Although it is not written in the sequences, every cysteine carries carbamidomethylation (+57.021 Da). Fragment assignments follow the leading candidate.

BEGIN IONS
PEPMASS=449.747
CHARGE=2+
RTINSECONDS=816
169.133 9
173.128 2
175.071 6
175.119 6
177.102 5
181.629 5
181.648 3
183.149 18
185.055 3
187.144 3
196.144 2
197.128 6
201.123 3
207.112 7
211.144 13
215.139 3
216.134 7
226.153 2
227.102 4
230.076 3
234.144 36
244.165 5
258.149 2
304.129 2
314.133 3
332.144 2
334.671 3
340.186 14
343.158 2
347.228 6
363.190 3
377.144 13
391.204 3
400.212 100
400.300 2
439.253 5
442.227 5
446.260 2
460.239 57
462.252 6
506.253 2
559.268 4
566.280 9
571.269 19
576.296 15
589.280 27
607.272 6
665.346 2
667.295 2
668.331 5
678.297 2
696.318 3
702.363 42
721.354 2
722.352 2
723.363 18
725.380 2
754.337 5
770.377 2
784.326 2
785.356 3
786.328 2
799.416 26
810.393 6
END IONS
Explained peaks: 234.14 [y2], 363.19 [y3], 460.24 [y4], 589.28 [y5], 702.36 [y6], 799.42 [y7], 400.21 [y7^2], 197.13 [b2], 439.25 [b4], 665.35 [b6], 216.13 [y2-H2O], 442.23 [y4-H2O], 571.27 [y5-H2O], 391.20 [y7-H2O^2], 169.13 [a2], 183.15 [int(PL-CO)], 211.14 [int(PL)], 227.10 [int(EP)], 314.13 [int(PES)], 340.19 [int(PLE)], 566.28 [int(PLEPE)]
Top candidate: VPLEPESK
Match confidence: confident, 99%
Chemical formula: C40H67N9O14 | Calculated mass: 897.4807 Da | Intensity explained: 69% | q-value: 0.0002 | Termini: one end was not made by the enzyme

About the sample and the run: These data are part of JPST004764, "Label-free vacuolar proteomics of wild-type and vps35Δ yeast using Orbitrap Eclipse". Species of origin: Saccharomyces cerevisiae. Sample details: strain: BY4741; material: isolated vacuoles; genotype: vps35 deletion; time: stationary phase. Proteolytic enzyme: trypsin. Acquisition: HCD on Orbitrap Eclipse.